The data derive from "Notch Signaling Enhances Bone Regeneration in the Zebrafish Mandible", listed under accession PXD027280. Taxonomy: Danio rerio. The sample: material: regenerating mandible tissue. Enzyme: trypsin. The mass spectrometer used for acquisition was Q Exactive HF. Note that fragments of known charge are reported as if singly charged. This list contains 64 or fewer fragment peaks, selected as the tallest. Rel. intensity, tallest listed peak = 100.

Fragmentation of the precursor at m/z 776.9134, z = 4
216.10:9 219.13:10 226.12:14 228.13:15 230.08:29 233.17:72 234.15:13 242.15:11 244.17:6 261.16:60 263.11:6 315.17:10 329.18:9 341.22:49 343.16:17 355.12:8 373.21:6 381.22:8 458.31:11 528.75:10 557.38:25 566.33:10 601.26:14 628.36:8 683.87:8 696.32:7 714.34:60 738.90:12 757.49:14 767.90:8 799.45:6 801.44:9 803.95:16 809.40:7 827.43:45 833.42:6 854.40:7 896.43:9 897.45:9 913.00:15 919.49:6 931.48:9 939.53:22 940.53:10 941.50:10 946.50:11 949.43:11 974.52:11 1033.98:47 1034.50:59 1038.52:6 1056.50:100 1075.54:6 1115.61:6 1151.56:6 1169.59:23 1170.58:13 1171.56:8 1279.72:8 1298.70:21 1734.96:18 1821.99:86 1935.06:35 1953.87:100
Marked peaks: 244.17 [y2], 341.22 [y3], 566.33 [y5], 939.53 [y8], 803.95 [y14++], 1734.96 [y15], 1821.99 [y16], 601.26 [b5], 714.34 [b6], 827.43 [b7], 1056.50 [b9], 528.75 [b9++], 1169.59 [b10], 738.90 [y13-NH3++], 1151.56 [b10-H2O], 329.18 [internal LSQ], 343.16 [internal IND]
Peptide candidates:
1. DRAEELINDLLSQIQSPNKPLYPQPPK as its M+1 isotope | tentative
2. DRAEELINDLLSQIQSPN[+0.9840]KPLYPQPPK | speculative
3. DRAEELINDLLSQ[+0.9840]IQSPNKPLYPQPPK | speculative
Neutral mass: 3103.624 Da (M+1 peak)